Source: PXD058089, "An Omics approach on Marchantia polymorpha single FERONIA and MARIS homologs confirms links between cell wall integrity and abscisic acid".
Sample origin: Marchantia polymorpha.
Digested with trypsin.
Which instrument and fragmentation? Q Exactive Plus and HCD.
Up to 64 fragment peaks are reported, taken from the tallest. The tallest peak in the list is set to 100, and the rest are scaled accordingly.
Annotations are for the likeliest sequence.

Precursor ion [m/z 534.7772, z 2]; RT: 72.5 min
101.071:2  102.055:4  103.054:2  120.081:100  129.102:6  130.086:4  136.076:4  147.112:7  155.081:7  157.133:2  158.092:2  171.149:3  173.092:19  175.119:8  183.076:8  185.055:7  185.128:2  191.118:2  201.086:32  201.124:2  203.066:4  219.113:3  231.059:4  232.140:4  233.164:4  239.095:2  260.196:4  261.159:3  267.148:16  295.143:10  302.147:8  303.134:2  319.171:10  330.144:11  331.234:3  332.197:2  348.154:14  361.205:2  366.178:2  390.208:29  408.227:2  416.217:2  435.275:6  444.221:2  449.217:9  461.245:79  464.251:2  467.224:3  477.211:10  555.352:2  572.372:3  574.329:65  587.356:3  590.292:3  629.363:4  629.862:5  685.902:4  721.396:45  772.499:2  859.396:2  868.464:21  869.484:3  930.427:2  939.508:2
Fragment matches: y1 (175.119), y2 (232.140), y3 (319.171), y4 (390.208), y5 (461.245), y6 (574.329), y7 (721.396), y7^2 (361.205), y8 (868.464), y9 (939.508), b2 (201.086), b3 (348.154), y1-NH3 (158.092), y3-NH3 (302.147), y5-NH3 (444.221), b2-H2O (183.076), b3-H2O (330.144), b4-H2O (477.211), b5-H2O (590.292), a1 (102.055), a2 (173.092), int(LA-CO) (157.133), int(LA) (185.128), int(AF-CO) (191.118), int(AF) (219.113), int(FL-CO) (233.164), int(FL) (261.159), int(FF-CO) (267.148), int(FF) (295.143), int(FLA) (332.197), int(AFF) (366.178), int(FFL) (408.227), imm. F (120.081)
Peptide call: EAFFLAASGR
Confidence in the match: 0.99
Modifications: none
Elemental formula: C49H73N13O14
Theoretical neutral mass: 1067.5400 Da
Intensity explained: 82%
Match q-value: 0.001
Precursor neutral mass: 1067.540 Da
Order taken from the database: none